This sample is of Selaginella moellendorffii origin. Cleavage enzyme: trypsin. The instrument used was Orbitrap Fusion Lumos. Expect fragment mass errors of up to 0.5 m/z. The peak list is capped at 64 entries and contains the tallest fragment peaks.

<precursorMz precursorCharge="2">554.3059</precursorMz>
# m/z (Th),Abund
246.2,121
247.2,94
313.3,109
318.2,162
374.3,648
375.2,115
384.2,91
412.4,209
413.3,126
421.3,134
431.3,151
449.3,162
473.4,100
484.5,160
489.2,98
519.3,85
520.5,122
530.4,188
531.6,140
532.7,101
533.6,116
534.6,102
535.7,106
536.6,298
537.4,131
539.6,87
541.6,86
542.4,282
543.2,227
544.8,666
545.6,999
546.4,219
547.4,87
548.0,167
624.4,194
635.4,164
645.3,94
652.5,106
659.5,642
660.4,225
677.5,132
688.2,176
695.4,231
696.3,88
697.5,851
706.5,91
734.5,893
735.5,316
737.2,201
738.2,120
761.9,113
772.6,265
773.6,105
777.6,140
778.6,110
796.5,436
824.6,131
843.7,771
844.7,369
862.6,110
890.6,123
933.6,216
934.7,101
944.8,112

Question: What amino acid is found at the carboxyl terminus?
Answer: Residue: lysine (K).

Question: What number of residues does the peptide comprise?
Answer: Number of residues: 10.

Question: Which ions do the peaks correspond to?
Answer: y3 374.3; y6 659.5; y7 772.6; y8 843.7; b4 449.3; b6 677.5; b7 734.5; y5-H2O 542.4; b3-H2O 318.2; b5-H2O 530.4; a4 421.3; b4-H2O or y4 431.3; prec-H2O^2 545.6; y3 iso1 375.2; y6 iso1 660.4; b7 iso1 735.5; y7 iso1 773.6; y8 iso1 844.7

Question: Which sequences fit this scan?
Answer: YTALVEGNLK
Estimated probability: 99%